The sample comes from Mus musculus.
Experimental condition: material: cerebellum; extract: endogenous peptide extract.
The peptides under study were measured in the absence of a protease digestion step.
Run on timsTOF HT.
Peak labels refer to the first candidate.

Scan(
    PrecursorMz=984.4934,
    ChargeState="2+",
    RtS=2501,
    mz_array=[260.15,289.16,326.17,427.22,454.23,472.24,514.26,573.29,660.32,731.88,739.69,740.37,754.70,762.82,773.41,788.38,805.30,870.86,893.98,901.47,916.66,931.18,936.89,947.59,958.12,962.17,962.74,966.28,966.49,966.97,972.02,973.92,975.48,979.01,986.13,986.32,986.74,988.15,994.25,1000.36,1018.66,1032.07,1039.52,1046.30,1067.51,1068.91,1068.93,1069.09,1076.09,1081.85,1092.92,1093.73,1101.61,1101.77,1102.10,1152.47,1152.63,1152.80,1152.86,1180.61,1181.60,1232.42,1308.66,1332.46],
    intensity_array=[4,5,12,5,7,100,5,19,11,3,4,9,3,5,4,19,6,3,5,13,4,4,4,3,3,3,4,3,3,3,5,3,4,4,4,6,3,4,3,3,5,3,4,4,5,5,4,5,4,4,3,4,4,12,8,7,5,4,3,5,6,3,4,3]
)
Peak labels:
| m/z | ion |
|---|---|
| 472.24 | y4 |
| 573.29 | y5 |
| 660.32 | y6 |
| 788.38 | y8 |
| 901.47 | y9 |
| 773.41 | b7 |
| 1067.51 | b9 |
| 1180.61 | b10 |
| 1308.66 | b12 |
| 454.23 | y4-H2O |
| 740.37 | b14-NH3 2+ |
| 1039.52 | a9 |
| 975.48 | parent-H2O 2+ |
| 326.17 | internal PDL |
| 427.22 | internal TPDL |
| 1181.60 | b10 isotope |
Sequence: STLSDLRMYLGASTPDLQ
Probability: 0.90
Mods: none | Monoisotopic mass: 1966.9670 Da | Explained intensity: 53% | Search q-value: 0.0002 | Protein: Sulfiredoxin-1 (Srxn1, Q9D975) | Protein positions: 119-136 | Taxon: Mus musculus | Neutral mass: 1966.972 Da